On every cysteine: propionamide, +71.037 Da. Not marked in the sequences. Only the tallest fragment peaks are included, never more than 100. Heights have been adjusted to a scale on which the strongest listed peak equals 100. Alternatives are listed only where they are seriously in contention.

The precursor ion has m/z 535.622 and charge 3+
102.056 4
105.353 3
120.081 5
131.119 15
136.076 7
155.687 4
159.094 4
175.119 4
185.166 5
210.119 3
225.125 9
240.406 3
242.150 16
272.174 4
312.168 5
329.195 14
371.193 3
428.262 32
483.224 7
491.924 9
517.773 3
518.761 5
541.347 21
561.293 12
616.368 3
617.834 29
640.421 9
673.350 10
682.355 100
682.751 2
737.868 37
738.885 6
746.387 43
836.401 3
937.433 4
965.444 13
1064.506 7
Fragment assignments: 175.119 [y1], 272.174 [y2], 329.195 [y3], 428.262 [y4], 541.347 [y5], 640.421 [y6], 517.773 [y9++], 561.293 [y10++], 617.834 [y11++], 682.355 [y12++], 746.387 [y13++], 242.150 [b2], 371.193 [b3], 965.444 [b8], 1064.506 [b9], 312.168 [y3-NH3], 673.350 [y12-H2O++], 737.868 [y13-NH3++], 225.125 [b2-NH3], 102.056 [immonium E], 159.094 [immonium W]
Sequences that fit: {"LQELSGWEVLVGPR with a sodium ion in place of a proton (+21.982 Da); the site is not settled": "90%"}
Protein match: CO-methylating acetyl-CoA synthase corrinoid iron-sulfur protein large subunit (SAMN02745219_00979, A0A1M6DNA6); Residues: 417-430

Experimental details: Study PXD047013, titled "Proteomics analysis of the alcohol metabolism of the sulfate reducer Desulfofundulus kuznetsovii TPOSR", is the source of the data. Biological source: Desulfofundulus sp. TPOSR. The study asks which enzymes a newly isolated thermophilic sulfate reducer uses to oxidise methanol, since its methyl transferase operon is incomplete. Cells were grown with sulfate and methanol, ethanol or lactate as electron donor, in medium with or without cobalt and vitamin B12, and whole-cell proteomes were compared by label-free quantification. Conditions of this sample: strain: TPOSR (DSM 110707); genome: GCF_011393055.1; material: cells; treatment: lactate (20 mM) as electron donor; time: mid-exponential phase. The proteins were cleaved with trypsin. Fragmentation was carried out by HCD, with Orbitrap Exploris 480 as the instrument.